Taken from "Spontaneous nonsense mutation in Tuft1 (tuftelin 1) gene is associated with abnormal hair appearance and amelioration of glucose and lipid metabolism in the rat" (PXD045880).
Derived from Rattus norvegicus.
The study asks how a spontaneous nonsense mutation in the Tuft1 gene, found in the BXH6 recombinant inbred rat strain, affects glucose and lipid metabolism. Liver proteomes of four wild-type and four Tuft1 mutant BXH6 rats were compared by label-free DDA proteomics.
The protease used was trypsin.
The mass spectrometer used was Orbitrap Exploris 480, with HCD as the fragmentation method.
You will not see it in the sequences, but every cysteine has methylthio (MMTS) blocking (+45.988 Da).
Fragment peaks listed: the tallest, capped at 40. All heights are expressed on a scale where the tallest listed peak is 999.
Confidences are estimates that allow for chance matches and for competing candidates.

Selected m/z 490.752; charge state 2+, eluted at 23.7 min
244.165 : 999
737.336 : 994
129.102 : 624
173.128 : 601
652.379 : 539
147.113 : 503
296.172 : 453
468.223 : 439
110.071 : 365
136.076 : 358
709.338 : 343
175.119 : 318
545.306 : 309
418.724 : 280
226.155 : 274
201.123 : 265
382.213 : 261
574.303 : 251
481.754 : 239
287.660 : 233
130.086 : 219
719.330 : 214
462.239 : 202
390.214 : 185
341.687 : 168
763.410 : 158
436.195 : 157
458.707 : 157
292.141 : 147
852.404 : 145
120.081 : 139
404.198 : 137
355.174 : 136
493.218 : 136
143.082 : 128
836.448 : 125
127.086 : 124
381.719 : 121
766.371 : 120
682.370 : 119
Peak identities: 244.17 [y2], 737.34 [b8], 129.10 [y1-H2O], 147.11 [y1], 110.07 [immonium H], 709.34 [a8], 545.31 [y5], 418.72 [y8^2], 226.16 [y2-H2O], 130.09 [y1-NH3], 719.33 [b8-H2O], 462.24 [y9^2], 390.21 [y7^2], 341.69 [y6^2], 436.20 [b5], 292.14 [GPH internal], 120.08 [immonium F], 493.22 [b6], 836.45 [y8], 682.37 [y6]
Likeliest peptide: GSGPHGPFPK - high, 99%
Mods: none
Chemical formula: C45H65N13O12
Share of listed intensity explained: 56%
Cleavages seen: 8 of 9
Order not shown by the fragments: P7-F8